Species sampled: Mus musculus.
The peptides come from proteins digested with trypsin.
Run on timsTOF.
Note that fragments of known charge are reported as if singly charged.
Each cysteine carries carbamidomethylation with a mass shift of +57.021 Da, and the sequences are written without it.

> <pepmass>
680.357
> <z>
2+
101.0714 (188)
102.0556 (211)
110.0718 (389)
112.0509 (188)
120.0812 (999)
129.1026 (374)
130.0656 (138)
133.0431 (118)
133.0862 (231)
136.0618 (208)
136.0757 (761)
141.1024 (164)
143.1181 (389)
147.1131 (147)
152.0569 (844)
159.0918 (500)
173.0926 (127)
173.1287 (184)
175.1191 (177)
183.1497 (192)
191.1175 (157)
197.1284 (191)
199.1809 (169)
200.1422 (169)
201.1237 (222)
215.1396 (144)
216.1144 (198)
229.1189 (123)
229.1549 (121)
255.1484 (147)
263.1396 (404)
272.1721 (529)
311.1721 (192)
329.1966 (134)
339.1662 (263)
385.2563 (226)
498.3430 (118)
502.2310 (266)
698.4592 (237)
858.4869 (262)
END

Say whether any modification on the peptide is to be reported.
Yes. Mods: cyclisation to pyroglutamate on the N-terminus.

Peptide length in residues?
Peptide length = 11 residues.

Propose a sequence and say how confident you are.
[Gln->pyro-Glu]-QNIYCSLIIPR
Estimated confidence: 0.99

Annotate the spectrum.
175.1191  y1+
272.1721  y2+
385.2563  y3+
498.3430  y4+
698.4592  y6+
858.4869  y7+
339.1662  b3+
502.2310  b4+
255.1484  y2-NH3+
311.1721  a3+
101.0714  imm(Q)
133.0431  imm(C(cam))
136.0757  imm(Y)